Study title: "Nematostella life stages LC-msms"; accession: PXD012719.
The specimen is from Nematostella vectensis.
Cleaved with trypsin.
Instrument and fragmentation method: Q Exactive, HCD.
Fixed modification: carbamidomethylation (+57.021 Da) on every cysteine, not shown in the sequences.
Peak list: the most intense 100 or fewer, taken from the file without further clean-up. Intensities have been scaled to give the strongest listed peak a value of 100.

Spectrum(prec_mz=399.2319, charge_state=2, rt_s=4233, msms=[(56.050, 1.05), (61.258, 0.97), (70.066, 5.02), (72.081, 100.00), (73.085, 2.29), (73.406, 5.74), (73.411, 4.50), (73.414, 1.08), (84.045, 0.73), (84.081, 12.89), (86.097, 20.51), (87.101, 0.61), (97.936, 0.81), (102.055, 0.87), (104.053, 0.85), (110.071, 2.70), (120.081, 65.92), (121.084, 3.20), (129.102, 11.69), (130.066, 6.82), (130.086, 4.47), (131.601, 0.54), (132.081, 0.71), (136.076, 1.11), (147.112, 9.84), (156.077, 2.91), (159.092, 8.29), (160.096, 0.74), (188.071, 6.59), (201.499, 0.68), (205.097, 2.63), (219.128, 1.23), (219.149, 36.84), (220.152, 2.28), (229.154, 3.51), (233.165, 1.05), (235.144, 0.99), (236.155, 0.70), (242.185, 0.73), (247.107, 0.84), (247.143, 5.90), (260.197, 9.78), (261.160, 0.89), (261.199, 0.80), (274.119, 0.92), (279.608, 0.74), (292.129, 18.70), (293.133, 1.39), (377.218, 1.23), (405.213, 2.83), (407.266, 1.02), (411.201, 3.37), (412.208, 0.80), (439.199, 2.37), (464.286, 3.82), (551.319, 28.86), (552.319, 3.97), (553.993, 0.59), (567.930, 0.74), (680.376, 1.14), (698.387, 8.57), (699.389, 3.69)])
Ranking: {"VFSGFIK": "confident, 99%"}
Modifications: none | Molecular formula: C40H60N8O9 | Error: +1.2 ppm | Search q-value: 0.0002 | From protein: Actin-related protein 2/3 complex subunit (NEMVEDRAFT_v1g236117, A7SZA7) | Residues: 171-177 | Protein's organism: Nematostella vectensis | Precursor neutral mass: 796.449 Da | Residues whose order the peaks leave open: none
What each peak is: 72.081 is immonium V | 73.085 is immonium V iso1 | 84.081 is immonium K-NH3 | 86.097 is immonium L/I | 87.101 is immonium L/I iso1 | 120.081 is immonium F | 121.084 is immonium F iso1 | 129.102 is y1-H2O | 130.086 is y1-NH3 | 147.112 is y1 | 205.097 is internal GF | 219.149 is a2 | 220.152 is a2 iso1 | 233.165 is internal FI-CO | 242.185 is y2-H2O | 247.143 is b2 | 260.197 is y2 | 261.160 is internal FI | 261.199 is y2 iso1 | 274.119 is internal FSG-H2O | 292.129 is internal FSG | 293.133 is internal FSG iso1 | 405.213 is internal SGFI | 407.266 is y3 | 439.199 is internal FSGF | 464.286 is y4 | 551.319 is y5 | 552.319 is y5 iso1 | 680.376 is y6-H2O | 698.387 is y6 | 699.389 is y6 iso1